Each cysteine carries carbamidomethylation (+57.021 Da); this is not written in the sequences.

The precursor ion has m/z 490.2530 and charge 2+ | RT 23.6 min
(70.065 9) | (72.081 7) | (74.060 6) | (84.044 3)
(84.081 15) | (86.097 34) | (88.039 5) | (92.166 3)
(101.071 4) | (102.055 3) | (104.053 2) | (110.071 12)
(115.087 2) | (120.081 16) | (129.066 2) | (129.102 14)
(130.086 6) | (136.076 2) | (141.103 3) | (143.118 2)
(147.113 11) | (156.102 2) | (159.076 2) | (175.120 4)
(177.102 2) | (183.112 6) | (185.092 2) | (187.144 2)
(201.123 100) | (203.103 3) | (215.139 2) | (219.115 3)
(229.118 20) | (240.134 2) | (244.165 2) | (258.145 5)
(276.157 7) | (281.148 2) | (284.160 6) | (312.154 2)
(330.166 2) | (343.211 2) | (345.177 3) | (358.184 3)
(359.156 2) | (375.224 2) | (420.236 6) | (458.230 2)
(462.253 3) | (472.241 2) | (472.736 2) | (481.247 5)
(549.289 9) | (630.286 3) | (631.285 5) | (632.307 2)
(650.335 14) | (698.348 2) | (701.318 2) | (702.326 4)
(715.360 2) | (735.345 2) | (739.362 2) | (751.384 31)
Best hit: DLTTSSVEK
P(correct): 99%
Modifications: none | Chemical formula: C40H70N10O18 | Cleavages seen: 7 of 8 | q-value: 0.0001 | Neutral mass: 978.491 Da
What each peak is:
201.123 → a2
86.097 → immonium L/I
751.384 → y7
229.118 → b2
84.081 → immonium K-NH3
129.102 → y1-H2O
650.335 → y6
147.113 → y1
549.289 → y5
72.081 → immonium V
276.157 → y2
130.086 → y1-NH3
74.060 → immonium T
481.247 → parent-H2O^2+
88.039 → a1
258.145 → y2-H2O
84.044 → immonium E-H2O
203.103 → int(TT)
462.253 → y4
102.055 → immonium E
215.139 → int(LT)
330.166 → b3
185.092 → int(TT-H2O)
187.144 → int(LT-CO)
312.154 → b3-H2O
375.224 → y3

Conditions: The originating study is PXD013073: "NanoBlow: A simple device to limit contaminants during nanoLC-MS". The sample derives from Mus musculus. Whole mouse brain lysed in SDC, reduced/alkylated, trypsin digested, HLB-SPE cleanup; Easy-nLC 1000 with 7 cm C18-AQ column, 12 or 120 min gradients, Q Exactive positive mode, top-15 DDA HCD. Experimental condition: material: brain tryptic digest; dose: 100 ng peptide injected. The digesting enzyme was trypsin. The peptide ions were fragmented by HCD; the mass spectrometer was Q Exactive.